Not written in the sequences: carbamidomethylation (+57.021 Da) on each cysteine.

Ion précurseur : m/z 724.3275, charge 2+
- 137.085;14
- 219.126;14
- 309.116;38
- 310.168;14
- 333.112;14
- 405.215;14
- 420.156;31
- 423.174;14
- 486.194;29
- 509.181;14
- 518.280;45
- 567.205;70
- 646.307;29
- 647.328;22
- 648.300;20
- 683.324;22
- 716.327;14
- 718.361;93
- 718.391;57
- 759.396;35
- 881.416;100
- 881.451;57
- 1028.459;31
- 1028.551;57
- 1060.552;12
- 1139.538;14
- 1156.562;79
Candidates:
1. SGM(+15.99)QFYAELTER [0.99]
Formula: C62H94N16O22S; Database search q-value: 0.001
Identified fragments:
* 718.361 = y6
* 1156.562 = y9
* 567.205 = b5
* 881.451 = y7
* 518.280 = y4
* 420.156 = b4
* 1028.459 = y8
* 647.328 = y5
* 1139.538 = y9-NH3
* 405.215 = y3

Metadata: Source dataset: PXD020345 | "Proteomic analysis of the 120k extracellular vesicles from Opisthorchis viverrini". The sample was prepared from Opisthorchis viverrini. Sample conditions: material: 120k extracellular vesicles from adult worm excretory/secretory products; medium: RPMI 1640 with 1% glucose; extract: intravesicular cargo proteins (sonication release); fraction: gel slice 1. Proteolysis was carried out with trypsin. The instrument was TripleTOF 6600.